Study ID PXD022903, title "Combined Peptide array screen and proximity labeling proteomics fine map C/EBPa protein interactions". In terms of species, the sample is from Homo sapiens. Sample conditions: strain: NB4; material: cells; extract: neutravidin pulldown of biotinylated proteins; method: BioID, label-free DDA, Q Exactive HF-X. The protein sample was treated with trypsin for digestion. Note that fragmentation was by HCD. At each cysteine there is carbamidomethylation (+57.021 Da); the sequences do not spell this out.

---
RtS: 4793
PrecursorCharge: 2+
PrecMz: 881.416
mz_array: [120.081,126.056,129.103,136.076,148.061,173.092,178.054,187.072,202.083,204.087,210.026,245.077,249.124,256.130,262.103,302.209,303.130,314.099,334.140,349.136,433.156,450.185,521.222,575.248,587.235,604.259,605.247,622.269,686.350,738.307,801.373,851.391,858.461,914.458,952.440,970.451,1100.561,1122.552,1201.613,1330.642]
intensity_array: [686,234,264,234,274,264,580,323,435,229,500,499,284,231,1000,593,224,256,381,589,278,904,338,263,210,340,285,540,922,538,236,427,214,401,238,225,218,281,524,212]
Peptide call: GEFTGTYITAVTATSNE [99%]
PTMs: none
Calculated monoisotopic mass: 1760.8105 Da
Explained intensity: 63%
Bonds covered: 9 of 16
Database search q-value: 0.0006
Taxon: Gallus gallus
Observed mass: 1760.817 Da
Cleavage: one end was not made by the enzyme
Annotated peaks: 120.081 [imm. F], 136.076 [imm. Y], 148.061 [y1], 173.092 [internal TA], 187.072 [b2], 202.083 [internal SN], 245.077 [y2-NH3], 249.124 [internal FT], 262.103 [y2], 303.130 [internal TSN], 334.140 [b3], 349.136 [y3], 433.156 [y4-NH3], 450.185 [y4], 521.222 [y5], 575.248 [b6-H2O], 604.259 [y6-H2O], 605.247 [y6-NH3], 622.269 [y6], 738.307 [b7-H2O], 851.391 [b8-H2O], 952.440 [b9-H2O], 970.451 [b9], 1122.552 [b11-H2O]